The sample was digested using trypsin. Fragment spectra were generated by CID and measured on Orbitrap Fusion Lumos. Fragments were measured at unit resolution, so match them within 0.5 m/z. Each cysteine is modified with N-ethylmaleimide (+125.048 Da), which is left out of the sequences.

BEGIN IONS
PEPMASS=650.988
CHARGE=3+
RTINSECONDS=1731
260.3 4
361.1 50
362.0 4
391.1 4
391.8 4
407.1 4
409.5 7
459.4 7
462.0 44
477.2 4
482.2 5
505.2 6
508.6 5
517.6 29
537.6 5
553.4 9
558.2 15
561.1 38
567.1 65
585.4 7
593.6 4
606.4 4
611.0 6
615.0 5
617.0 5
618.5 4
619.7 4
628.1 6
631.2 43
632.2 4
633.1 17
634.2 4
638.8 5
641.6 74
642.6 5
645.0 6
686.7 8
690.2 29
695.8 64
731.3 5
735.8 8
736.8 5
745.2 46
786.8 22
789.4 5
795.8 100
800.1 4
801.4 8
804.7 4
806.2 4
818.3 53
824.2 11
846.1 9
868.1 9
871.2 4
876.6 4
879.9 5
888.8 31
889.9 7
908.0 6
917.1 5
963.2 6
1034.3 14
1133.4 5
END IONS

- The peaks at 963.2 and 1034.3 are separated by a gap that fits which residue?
  The residue matching the gap of 71.1 is alanine (A), residue mass 71.0.

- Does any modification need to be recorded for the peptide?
  No modification to report.

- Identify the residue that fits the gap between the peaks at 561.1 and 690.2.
  The two peaks differ by 129.1; this matches glutamate (E), residue mass 129.0.

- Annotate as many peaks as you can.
  361.1	y3 +GER
462.0	y4 +T
561.1	y5 +V
690.2	y6 +E
818.3	y7 +Q
868.1	y15++
963.2	b8
482.2	b8++
1034.3	b9 +A
517.6	b9++
1133.4	b10 +V
567.1	b10++
631.2	b11++ +Q
695.8	b12++ +E
745.2	b13++ +V
795.8	b14++ +T
824.2	b15++ +G
888.8	b16++ +E
800.1	y7-H2O
558.2	b10-H2O++
686.7	b12-H2O++
786.8	b14-H2O++
362.0	y3 M+1

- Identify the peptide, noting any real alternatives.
  1) SQTRPTYEAVQEVTGER - very strong, 99%

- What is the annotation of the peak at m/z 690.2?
  The peak at m/z 690.2 belongs to y6, i.e. the last 6 residues (EVTGER), charge 1+.